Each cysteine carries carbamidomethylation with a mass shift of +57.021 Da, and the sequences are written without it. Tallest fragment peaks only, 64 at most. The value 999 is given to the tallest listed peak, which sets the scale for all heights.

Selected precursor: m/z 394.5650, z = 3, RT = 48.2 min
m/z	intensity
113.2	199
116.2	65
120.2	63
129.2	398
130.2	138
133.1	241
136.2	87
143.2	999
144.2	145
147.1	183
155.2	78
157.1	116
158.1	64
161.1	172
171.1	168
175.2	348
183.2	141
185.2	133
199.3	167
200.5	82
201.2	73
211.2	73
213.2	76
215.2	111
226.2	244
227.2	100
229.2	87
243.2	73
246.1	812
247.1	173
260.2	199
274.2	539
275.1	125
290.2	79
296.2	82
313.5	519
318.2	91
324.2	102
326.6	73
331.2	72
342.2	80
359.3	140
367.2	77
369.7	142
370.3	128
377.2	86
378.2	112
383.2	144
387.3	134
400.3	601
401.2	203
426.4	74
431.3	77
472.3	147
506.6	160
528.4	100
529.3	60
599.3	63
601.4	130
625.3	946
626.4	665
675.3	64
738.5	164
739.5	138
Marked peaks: y1 +R (175.2) | y3 +PQ (400.3) | y4 +K (528.4) | y5 +P (625.3) | y5^2 (313.5) | y6 +L (738.5) | y6^2 (369.7) | y7^2 +L (426.4) | y8^2 +C (506.6) | b2 +GL (171.1) | b3 +C (331.2) | y1-H2O (157.1) | b8-H2O^2 (431.3) | a2 (143.2) | y3 M+1 (401.2)
Likeliest peptide: GLCLLPKPQR
Chance of being right: 99%
Next best: nothing close
Mods: only the fixed ones | Calculated monoisotopic mass: 1180.6750 Da | Explained intensity: 38% | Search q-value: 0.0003 | Taxon: Salmonella phage | Order not shown by the fragments: G1-L2, P8-Q9

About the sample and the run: Sample source (organism): Salmonella phage SPN3US. Recorded for this sample: material: cells; medium: M9CA medium with glucose. The sample was digested using trypsin. MS/MS acquired on Orbitrap Fusion Lumos. Fragments were measured at unit resolution, so match them within 0.5 m/z.